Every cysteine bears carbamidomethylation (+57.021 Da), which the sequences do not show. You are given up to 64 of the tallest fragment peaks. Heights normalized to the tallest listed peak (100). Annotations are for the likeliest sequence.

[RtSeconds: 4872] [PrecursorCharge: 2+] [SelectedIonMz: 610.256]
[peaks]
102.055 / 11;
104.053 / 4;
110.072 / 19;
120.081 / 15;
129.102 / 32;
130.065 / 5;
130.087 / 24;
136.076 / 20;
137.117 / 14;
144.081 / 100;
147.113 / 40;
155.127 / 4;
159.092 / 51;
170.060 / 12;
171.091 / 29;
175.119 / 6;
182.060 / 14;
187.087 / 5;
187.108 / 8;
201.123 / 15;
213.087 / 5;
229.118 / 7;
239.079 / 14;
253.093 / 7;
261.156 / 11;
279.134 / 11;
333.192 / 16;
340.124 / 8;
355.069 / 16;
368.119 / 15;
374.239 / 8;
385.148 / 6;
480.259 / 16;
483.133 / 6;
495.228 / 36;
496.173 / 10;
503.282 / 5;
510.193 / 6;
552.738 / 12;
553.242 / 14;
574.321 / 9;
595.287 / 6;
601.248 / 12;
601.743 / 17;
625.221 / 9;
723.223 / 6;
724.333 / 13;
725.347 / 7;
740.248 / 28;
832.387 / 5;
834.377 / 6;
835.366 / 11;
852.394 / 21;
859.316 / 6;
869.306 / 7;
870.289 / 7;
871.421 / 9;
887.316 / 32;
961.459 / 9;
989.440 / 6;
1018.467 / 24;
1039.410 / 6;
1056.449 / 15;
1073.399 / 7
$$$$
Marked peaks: immonium E 102.055, immonium H 110.072, immonium F 120.081, y1-H2O 129.102, y1-NH3 130.087, y1 147.113, immonium W 159.092, int DH 253.093, y2 333.192, a3 340.124, b3 368.119, y3 480.259, y7²⁺ 495.228, b4 496.173, int DHQE 510.193, y8²⁺ 552.738, y8²⁺ iso1 553.242, y4 595.287, parent-H2O²⁺ 601.248, parent-NH3²⁺ 601.743, b5 625.221, b6-NH3 723.223, y5 724.333, b6 740.248, y6-H2O 834.377, y6-NH3 835.366, y6 852.394, a7 859.316, b7-H2O 869.306, b7-NH3 870.289, b7 887.316, y7 989.440, b8 1073.399
Best hit: N[Deamidated]DHQEDFWK
Confidence in the match: high, 99%
Alternatives: none in contention
Modified residues: deamidation on N1
Chemical formula: C54H70N14O19
Matched intensity: 56%
Bond coverage: 8 of 8

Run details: Taxon: Homo sapiens. Recorded for this sample: material: prostate tissue, FFPE radical prostatectomy; extract: whole cell protein extract, FASP digest; method: super-SILAC spike-in, SAX fractionation, Q Exactive. Proteolysis was carried out with trypsin. Precursors were fragmented using HCD.